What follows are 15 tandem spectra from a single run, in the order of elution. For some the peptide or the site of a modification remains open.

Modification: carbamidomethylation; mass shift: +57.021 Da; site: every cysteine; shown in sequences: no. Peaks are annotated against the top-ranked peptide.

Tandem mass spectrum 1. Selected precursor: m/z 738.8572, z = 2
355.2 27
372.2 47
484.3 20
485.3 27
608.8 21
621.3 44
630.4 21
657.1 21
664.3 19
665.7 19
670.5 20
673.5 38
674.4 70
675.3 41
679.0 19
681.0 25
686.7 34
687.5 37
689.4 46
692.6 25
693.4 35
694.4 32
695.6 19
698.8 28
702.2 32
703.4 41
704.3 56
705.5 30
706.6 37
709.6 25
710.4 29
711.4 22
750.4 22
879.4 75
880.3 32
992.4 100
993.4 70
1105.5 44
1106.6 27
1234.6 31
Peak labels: 355.2 [y3]; 484.3 [y4]; 621.3 [y5]; 750.4 [y6]; 879.4 [y7]; 992.4 [y8]; 1105.5 [y9]; 1234.6 [y10]; 372.2 [b3]; 485.3 [b4]; 630.4 [b10(2+)]; 608.8 [y10-H2O(2+)]; 710.4 [b6-NH3]; 880.3 [y7+i]; 1106.6 [y9+i]
Proposed peptide: NQEIIEEHEHAK
Confidence in the match: 99%
Modified residues: none
Elemental formula: C62H97N19O23
Monoisotopic mass: 1475.7005 Da
Share of listed intensity explained: 40%
Neutral mass: 1475.700 Da

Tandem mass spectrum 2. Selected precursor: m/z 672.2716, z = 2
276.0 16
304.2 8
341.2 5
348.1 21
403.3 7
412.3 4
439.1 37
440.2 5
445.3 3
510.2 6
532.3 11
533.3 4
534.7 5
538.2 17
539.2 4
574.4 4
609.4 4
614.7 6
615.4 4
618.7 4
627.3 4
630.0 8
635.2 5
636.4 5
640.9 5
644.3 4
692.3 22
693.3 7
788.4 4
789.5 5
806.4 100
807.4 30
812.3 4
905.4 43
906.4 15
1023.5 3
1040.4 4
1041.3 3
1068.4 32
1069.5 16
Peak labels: 304.2 [y2]; 403.3 [y3]; 532.3 [y4]; 692.3 [y5]; 806.4 [y6]; 905.4 [y7]; 1068.4 [y8]; 276.0 [b2]; 439.1 [b3]; 538.2 [b4]; 812.3 [b6]; 1040.4 [b8]; 788.4 [y6-H2O]; 635.2 [b5-NH3]; 1023.5 [b8-NH3]; 510.2 [a4]; 440.2 [b3+i]; 533.3 [y4+i]; 539.2 [b4+i]; 693.3 [y5+i]; 807.4 [y6+i]; 906.4 [y7+i]; 1069.5 [y8+i]
Proposed peptide: DCYVNCEVER
Confidence in the match: 99%
Modified residues: only the fixed ones
Elemental formula: C53H82N16O21S2
Monoisotopic mass: 1342.5282 Da
Share of listed intensity explained: 81%
Neutral mass: 1342.529 Da

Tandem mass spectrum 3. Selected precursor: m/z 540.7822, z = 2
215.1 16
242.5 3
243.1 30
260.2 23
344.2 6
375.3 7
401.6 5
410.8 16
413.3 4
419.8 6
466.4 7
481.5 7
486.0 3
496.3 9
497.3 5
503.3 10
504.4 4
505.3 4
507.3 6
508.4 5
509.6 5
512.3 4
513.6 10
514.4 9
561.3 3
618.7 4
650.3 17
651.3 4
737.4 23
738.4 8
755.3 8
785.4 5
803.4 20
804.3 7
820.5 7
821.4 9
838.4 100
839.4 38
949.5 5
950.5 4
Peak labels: 260.2 [y2]; 375.3 [y3]; 503.3 [y4]; 650.3 [y5]; 737.4 [y6]; 838.4 [y7]; 419.8 [y7(2+)]; 243.1 [b2]; 344.2 [b3]; 820.5 [y7-H2O]; 410.8 [y7-H2O(2+)]; 949.5 [y8-H2O]; 413.3 [b4-H2O]; 803.4 [b7-H2O]; 215.1 [a2]; 821.4 [b7 or y7-NH3]; 504.4 [y4+i]; 651.3 [y5+i]; 738.4 [y6+i]; 839.4 [y7+i]
Proposed peptide: LETSFQDLK
Confidence in the match: 99%
Modified residues: none
Elemental formula: C48H77N11O17
Monoisotopic mass: 1079.5499 Da
Share of listed intensity explained: 76%
Neutral mass: 1079.550 Da

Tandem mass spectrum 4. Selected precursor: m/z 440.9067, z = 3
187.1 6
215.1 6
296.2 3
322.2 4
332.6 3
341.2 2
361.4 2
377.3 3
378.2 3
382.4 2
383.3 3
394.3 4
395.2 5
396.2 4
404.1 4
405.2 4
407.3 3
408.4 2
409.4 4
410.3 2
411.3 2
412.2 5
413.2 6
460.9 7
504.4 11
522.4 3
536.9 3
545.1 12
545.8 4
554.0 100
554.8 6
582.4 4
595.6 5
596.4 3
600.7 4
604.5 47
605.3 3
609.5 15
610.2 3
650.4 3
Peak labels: 322.2 [y2]; 582.4 [y4]; 504.4 [y8(2+)]; 554.0 [y9(2+)]; 604.5 [y10(2+)]; 215.1 [b2]; 545.1 [y9-H2O(2+)]
Proposed peptide: ITVSHNSFIFR
Confidence in the match: 99%
Modified residues: none
Elemental formula: C61H93N17O16
Monoisotopic mass: 1319.6986 Da
Share of listed intensity explained: 58%
Neutral mass: 1319.698 Da

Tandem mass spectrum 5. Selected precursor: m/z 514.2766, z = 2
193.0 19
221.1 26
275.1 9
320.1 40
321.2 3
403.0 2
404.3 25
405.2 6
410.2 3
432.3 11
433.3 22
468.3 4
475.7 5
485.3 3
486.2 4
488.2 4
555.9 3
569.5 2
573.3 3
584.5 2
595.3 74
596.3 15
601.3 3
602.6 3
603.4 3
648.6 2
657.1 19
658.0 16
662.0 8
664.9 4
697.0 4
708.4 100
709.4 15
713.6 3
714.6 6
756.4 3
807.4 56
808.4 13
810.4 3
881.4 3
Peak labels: 432.3 [y4]; 595.3 [y5]; 708.4 [y6]; 807.4 [y7]; 404.3 [y7(2+)]; 221.1 [b2]; 320.1 [b3]; 433.3 [b4]; 596.3 [b5]; 810.4 [b7]; 881.4 [b8]; 193.0 [a2]; 709.4 [y6+i]; 808.4 [y7+i]
Proposed peptide: GYVIYDVAK
Confidence in the match: 99%
Modified residues: none
Elemental formula: C49H74N10O14
Monoisotopic mass: 1026.5386 Da
Share of listed intensity explained: 77%
Neutral mass: 1026.539 Da

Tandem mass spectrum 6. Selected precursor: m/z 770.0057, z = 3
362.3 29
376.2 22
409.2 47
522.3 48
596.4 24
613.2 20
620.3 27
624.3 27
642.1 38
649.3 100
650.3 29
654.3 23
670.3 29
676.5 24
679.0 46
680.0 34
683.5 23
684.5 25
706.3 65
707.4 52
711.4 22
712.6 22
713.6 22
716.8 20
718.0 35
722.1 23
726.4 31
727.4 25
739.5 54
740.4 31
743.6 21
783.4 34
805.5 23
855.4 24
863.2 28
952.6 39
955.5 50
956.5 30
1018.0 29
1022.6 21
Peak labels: 649.3 [y5]; 376.2 [b3]; 952.6 [b19(2+)]; 1022.6 [y20-H2O(2+)]; 683.5 [b15-H2O(2+)]; 650.3 [y5+i]
Proposed peptide: FVESSSGTSAAGAACYLDEETR
Confidence in the match: 60%
Other possibilities: something else (confidence 40%)
Neutral mass: 2306.995 Da

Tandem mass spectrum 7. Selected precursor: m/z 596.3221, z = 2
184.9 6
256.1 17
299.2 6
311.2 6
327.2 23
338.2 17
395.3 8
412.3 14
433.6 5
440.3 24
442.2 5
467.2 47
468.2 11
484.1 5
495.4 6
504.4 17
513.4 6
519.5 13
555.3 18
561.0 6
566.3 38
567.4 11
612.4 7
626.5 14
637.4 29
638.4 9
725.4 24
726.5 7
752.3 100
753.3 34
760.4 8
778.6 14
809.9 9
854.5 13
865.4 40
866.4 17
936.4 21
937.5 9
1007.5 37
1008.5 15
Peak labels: 338.2 [y2]; 467.2 [y3]; 566.3 [y4]; 637.4 [y5]; 752.3 [y6]; 865.4 [y7]; 936.4 [y8]; 1007.5 [y9]; 504.4 [y9(2+)]; 561.0 [y10(2+)]; 256.1 [b3]; 327.2 [b4]; 440.3 [b5]; 555.3 [b6]; 725.4 [b8]; 854.5 [b9]; 495.4 [y9-H2O(2+)]; 299.2 [a4]; 412.3 [a5]; 468.2 [y3+i]; 567.4 [y4+i]; 638.4 [y5+i]; 726.5 [b8+i]; 753.3 [y6+i]; 866.4 [y7+i]; 937.5 [y8+i]; 1008.5 [y9+i]
Proposed peptide: ALAALDAVEYR
Confidence in the match: 99%
Modified residues: none
Elemental formula: C53H86N14O17
Monoisotopic mass: 1190.6295 Da
Share of listed intensity explained: 85%
Neutral mass: 1190.630 Da

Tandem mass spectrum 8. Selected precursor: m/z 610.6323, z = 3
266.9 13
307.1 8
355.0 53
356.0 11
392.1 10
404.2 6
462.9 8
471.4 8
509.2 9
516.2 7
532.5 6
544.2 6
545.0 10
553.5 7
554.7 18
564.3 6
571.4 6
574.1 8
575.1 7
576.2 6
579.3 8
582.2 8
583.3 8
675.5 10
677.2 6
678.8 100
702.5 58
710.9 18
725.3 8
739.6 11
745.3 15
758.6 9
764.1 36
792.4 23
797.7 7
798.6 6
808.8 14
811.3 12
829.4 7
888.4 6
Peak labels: 516.2 [y5]; 307.1 [y6(2+)]; 829.4 [y8]; 553.5 [y10(2+)]; 392.1 [b3]; 725.3 [b6]; 888.4 [b7]; 764.1 [b14(2+)]; 544.2 [y10-H2O(2+)]; 675.5 [y12-H2O(2+)]; 710.9 [y13-H2O(2+)]; 792.4 [y14-H2O(2+)]; 462.9 [b4 or y9-H2O(2+)]
Proposed peptide: NNYAYVYLDTPAAAQR
Confidence in the match: 90%
Modified residues: none
Elemental formula: C82H120N22O26
Monoisotopic mass: 1828.8744 Da
Share of listed intensity explained: 27%
Neutral mass: 1828.875 Da

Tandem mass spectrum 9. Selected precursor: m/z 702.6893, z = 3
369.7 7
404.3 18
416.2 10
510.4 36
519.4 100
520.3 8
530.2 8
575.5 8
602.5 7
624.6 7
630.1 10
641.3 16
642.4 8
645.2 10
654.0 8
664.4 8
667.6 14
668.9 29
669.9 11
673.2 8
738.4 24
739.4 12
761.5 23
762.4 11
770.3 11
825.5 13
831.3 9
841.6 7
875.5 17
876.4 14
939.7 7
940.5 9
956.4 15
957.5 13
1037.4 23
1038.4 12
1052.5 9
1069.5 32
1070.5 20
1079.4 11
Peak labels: 641.3 [y7]; 738.4 [y8]; 369.7 [y8(2+)]; 825.5 [y9]; 940.5 [y10]; 1037.4 [y11]; 519.4 [y11(2+)]; 668.9 [y14(2+)]; 831.3 [y18(2+)]; 770.3 [b8]; 841.6 [b9]; 956.4 [b10]; 1069.5 [b11]; 510.4 [y11-H2O(2+)]; 1052.5 [b11-NH3]; 642.4 [y7+i]; 739.4 [y8+i]; 1038.4 [y11+i]; 1070.5 [b11+i]
Proposed peptide: SLMNGPVAADIPDSPPPAAASK
Confidence in the match: 90%
Modified residues: none
Elemental formula: C91H148N24O31S
Monoisotopic mass: 2105.0463 Da
Share of listed intensity explained: 63%
Neutral mass: 2105.046 Da

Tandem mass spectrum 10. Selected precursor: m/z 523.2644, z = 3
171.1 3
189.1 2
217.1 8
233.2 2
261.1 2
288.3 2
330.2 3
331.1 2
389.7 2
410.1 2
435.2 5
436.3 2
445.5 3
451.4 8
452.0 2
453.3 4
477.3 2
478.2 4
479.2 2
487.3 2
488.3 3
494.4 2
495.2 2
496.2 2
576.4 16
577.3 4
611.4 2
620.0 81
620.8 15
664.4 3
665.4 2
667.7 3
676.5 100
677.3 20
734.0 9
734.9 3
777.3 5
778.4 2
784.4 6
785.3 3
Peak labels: 435.2 [y3]; 664.4 [y5]; 777.3 [y6]; 576.4 [y9(2+)]; 620.0 [y10(2+)]; 676.5 [y11(2+)]; 734.0 [y12(2+)]; 217.1 [b2]; 330.2 [b3]; 189.1 [a2]; 436.3 [y3+i]; 778.4 [y6+i]
Proposed peptide: TDISDMKLNDFLR
Confidence in the match: 99%
Modified residues: none
Elemental formula: C67H110N18O23S
Monoisotopic mass: 1566.7712 Da
Share of listed intensity explained: 69%
Neutral mass: 1566.771 Da

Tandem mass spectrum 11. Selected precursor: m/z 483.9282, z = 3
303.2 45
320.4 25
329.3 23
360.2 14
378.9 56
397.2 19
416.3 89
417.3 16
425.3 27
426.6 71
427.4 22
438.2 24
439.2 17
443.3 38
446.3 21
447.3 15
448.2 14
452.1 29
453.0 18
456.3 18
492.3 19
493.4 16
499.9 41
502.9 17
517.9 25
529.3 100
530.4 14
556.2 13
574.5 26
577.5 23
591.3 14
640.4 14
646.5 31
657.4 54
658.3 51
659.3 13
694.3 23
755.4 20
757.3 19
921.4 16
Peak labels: 303.2 [y2]; 416.3 [y3]; 529.3 [y4]; 657.4 [y5]; 329.3 [y5(2+)]; 378.9 [y6(2+)]; 502.9 [y8(2+)]; 646.5 [y11(2+)]; 446.3 [b5]; 694.3 [b7]; 397.2 [b8(2+)]; 921.4 [b9]; 517.9 [b10(2+)]; 574.5 [b11(2+)]; 640.4 [y5-NH3]; 417.3 [y3+i]; 530.4 [y4+i]
Proposed peptide: ASTGETFVQLLQR
Confidence in the match: 99%
Modified residues: none
Elemental formula: C63H104N18O21
Monoisotopic mass: 1448.7623 Da
Share of listed intensity explained: 51%
Neutral mass: 1448.763 Da

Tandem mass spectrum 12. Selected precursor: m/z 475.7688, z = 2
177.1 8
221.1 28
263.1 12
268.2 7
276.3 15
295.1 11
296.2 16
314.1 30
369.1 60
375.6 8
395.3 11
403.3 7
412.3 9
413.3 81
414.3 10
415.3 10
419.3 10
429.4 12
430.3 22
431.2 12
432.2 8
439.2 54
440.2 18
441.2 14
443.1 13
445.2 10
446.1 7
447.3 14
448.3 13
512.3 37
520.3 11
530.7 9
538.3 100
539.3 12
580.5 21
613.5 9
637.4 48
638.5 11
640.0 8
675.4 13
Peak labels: 276.3 [y2]; 439.2 [y3]; 538.3 [y4]; 637.4 [y5]; 419.3 [y7(2+)]; 314.1 [b3]; 413.3 [b4]; 512.3 [b5]; 675.4 [b6]; 520.3 [y4-H2O]; 296.2 [b3-H2O]; 395.3 [b4-H2O]; 414.3 [b4+i]; 440.2 [y3+i]; 539.3 [y4+i]; 638.5 [y5+i]
Proposed peptide: (+42.01)-ASLVVYTR
Confidence in the match: 99%
Modified residues: acetylation on the N-terminus
Elemental formula: C43H71N11O13
Monoisotopic mass: 949.5233 Da
Share of listed intensity explained: 59%
Neutral mass: 949.523 Da

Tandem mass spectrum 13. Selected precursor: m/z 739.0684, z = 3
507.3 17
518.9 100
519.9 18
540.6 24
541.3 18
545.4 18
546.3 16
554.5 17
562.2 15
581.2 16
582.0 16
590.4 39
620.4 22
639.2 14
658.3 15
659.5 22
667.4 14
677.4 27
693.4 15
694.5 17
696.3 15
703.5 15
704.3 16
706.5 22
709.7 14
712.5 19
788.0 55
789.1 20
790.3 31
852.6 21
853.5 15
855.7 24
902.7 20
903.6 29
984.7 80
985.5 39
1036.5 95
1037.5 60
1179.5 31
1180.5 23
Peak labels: 507.3 [y4]; 620.4 [y5]; 1036.5 [y9]; 518.9 [y9(2+)]; 554.5 [y10(2+)]; 1179.5 [b11]; 590.4 [b11(2+)]; 639.2 [b12(2+)]; 667.4 [b13(2+)]; 704.3 [b7-H2O]; 658.3 [b13-H2O(2+)]; 1037.5 [y9+i]; 1180.5 [b11+i]
Proposed peptide: VPTSHVTWSLAPGYVLFVNK
Confidence in the match: 90%
Modified residues: none
Elemental formula: C106H159N25O27
Monoisotopic mass: 2214.1837 Da
Share of listed intensity explained: 42%
Neutral mass: 2214.183 Da

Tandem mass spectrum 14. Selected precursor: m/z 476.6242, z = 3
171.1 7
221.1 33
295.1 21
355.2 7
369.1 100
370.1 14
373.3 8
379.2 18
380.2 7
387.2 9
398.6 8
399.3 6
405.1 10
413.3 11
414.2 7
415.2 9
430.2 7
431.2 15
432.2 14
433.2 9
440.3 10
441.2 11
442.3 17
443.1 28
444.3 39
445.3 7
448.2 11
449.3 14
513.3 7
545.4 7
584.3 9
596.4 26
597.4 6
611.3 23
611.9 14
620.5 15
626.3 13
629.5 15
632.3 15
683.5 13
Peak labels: 387.2 [y3]; 444.3 [y4]; 545.4 [y5]; 632.3 [y6]; 373.3 [y7(2+)]; 629.5 [y13(2+)]; 171.1 [b2]; 442.3 [b5]; 513.3 [b6]; 584.3 [b7]; 683.5 [b8]; 620.5 [y13-H2O(2+)]; 445.3 [y4+i]
Proposed peptide: AVASLAAVLSTGIVR
Confidence in the match: 99%
Modified residues: none
Elemental formula: C63H114N18O19
Monoisotopic mass: 1426.8508 Da
Share of listed intensity explained: 27%
Neutral mass: 1426.851 Da

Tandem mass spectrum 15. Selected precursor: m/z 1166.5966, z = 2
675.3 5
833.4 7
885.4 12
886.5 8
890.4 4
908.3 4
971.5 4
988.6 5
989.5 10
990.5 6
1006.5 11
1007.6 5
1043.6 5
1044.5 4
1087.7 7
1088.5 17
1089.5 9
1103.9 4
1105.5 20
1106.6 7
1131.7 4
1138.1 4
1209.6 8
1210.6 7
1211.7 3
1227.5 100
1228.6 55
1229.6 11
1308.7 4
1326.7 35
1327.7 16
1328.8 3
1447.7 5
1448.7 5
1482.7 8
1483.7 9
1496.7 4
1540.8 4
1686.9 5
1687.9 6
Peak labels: 885.4 [y9]; 1043.6 [y11]; 1227.5 [y13]; 1326.7 [y14]; 1482.7 [y16]; 1006.5 [b10]; 1105.5 [b11]; 1447.7 [b15]; 1209.6 [y13-H2O]; 1308.7 [y14-H2O]; 833.4 [b8-NH3]; 890.4 [b9-NH3]; 988.6 [b10-H2O]; 989.5 [b10-NH3]; 1087.7 [b11-H2O]; 1088.5 [b11-NH3]; 886.5 [y9+i]; 990.5 [b10-NH3+i]; 1007.6 [b10+i]; 1044.5 [y11+i]; 1089.5 [b11-NH3+i]; 1106.6 [b11+i]; 1228.6 [y13+i]; 1327.7 [y14+i]; 1448.7 [b15+i]; 1483.7 [y16+i]
Proposed peptide: VGVENFGFGVVPSGTPIGDAVEGK
Confidence in the match: 90%
Modified residues: none
Elemental formula: C105H162N26O34
Monoisotopic mass: 2331.1747 Da
Share of listed intensity explained: 85%
Neutral mass: 2331.179 Da

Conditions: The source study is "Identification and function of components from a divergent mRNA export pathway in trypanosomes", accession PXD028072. Organism of origin: Trypanosoma cruzi Dm28c. Recorded for this sample: strain: Dm28c; genotype: wild type. Proteolysis: trypsin. Analysis was carried out on LTQ Orbitrap XL ETD. Fragment m/z values are accurate only to about 0.5.